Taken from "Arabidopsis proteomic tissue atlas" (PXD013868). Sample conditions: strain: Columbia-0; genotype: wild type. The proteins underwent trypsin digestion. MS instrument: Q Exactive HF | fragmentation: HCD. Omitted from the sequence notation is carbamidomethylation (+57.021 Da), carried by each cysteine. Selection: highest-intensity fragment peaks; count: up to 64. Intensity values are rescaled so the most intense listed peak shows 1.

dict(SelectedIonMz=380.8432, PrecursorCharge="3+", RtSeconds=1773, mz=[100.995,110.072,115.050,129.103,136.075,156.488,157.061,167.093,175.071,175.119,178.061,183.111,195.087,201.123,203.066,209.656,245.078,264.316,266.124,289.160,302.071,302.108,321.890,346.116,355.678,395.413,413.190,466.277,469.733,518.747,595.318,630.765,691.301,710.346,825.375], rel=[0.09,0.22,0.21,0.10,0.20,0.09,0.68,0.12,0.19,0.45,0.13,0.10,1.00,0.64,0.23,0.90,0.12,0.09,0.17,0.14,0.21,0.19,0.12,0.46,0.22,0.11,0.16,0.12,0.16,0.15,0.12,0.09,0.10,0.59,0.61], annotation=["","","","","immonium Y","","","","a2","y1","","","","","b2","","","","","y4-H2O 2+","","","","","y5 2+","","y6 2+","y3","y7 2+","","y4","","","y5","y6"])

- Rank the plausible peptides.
  1. SDLDDEYKR, probability 0.99

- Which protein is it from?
  At2g44200/F6E13.34 (At2g44200, O64855), residues 318 to 326; it is shared, with other genes numbering 1.

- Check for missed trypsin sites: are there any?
  After K8; 1 in total.

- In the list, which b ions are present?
  b2.

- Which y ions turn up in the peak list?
  y1, y3, y4, y5, y6 and y7.